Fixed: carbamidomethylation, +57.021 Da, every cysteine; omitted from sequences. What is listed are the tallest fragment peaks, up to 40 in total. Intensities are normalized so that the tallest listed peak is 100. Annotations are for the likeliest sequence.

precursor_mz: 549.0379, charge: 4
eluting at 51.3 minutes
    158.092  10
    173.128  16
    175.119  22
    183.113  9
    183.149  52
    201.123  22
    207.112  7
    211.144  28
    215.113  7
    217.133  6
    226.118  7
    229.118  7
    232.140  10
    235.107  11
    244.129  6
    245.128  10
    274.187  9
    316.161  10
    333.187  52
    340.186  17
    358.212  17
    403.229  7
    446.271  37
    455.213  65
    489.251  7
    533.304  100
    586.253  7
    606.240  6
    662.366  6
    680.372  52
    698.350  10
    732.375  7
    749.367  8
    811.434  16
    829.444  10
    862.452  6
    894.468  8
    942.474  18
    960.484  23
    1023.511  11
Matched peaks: 158.092 y1-NH3; 175.119 y1; 183.149 int. PI-CO; 201.123 a2; 207.112 int. FS-CO; 211.144 int. PI; 215.113 y2-NH3; 217.133 int. PF-CO; 229.118 b2; 232.140 y2; 235.107 int. FS; 244.129 int. DK; 245.128 int. PF; 316.161 y3-NH3; 333.187 y3; 340.186 int. PIE; 358.212 int. PFL; 446.271 y4; 455.213 b4-NH3; 489.251 int. PFLM; 533.304 y5; 662.366 y6-H2O; 680.372 y6; 698.350 b6-H2O; 811.434 b7-H2O; 829.444 b7; 894.468 y8; 942.474 b8-H2O; 960.484 b8; 1023.511 y9
Possible sequences:
1) EVDKPFLMPIEDVFSITGR	0.99
Molecular formula: C100H157N23O30S; Calculated monoisotopic mass: 2192.1187 Da; Share of listed intensity explained: 89%; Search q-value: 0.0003; Source protein: Elongation factor Tu (tuf, B5Y989); Position in protein: 216-234; Measured neutral mass: 2192.122 Da; Residues whose order the peaks leave open: E1-V2, D3-L7, P9-I10, D12-V13

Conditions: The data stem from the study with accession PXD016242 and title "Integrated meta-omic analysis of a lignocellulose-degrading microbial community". Sample conditions: organism: SEM1b microbial consortium (Ruminiclostridium thermocellum, Coprothermobacter proteolyticus, Methanothermobacter thermautotrophicus and others); material: cells from culture; medium: spruce cellulose medium; time: 18 h. Protease: trypsin. Instrument: Q Exactive, HCD.